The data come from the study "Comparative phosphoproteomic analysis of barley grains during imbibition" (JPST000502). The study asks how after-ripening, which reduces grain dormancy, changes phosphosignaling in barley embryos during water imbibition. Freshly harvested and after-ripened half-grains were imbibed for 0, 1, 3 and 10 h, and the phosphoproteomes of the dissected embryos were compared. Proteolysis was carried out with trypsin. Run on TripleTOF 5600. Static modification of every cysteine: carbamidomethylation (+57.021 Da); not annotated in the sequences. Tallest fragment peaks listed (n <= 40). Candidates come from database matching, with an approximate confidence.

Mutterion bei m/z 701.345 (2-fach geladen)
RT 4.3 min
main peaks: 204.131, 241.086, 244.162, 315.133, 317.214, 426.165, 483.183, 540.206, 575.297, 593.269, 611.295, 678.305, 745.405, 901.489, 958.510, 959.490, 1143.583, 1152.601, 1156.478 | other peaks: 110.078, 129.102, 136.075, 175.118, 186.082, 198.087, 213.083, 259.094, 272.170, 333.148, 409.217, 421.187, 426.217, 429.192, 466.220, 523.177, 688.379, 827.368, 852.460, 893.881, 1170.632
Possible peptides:
* EEGQGGVGLEEIGK	very high, 99%
Calculated mass: 1400.6783 Da
Cleavages seen: 8 of 13
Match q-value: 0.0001
Interpreted peaks:
ion	m/z
y1-18	129.10
y2	204.13
b2	259.09
y3	317.21
int GLEE	429.19
b5-18	483.18
b6-18	540.21
y5	575.30
y6	688.38
y7	745.41
b9	827.37
y9	901.49
y10	958.51
y12	1143.58